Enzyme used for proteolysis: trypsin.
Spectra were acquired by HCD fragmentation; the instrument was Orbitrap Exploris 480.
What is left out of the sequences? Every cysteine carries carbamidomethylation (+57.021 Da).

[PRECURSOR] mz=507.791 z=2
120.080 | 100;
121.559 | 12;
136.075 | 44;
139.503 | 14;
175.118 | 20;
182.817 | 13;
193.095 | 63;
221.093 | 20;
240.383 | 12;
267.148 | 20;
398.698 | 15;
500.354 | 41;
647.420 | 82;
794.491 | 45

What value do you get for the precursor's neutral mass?
M = (m/z − 1.00728) × 2 = 1013.567 Da.

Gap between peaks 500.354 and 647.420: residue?
The spacing comes out at 147.066. That corresponds to phenylalanine (F), residue mass 147.068.

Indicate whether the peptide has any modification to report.
No modifications to list.

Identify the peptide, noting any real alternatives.
GYFFVLLR
P(correct): 0.99
Lower-ranked matches: none in contention

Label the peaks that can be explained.
Imm-F 120.080, Imm-Y 136.075, y1 175.118, a2 193.095, b2 221.093, y4 500.354, y5 647.420, y6 794.491

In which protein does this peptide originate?
TIP41-like protein (C02C2.6, P34274), residues 198 to 205.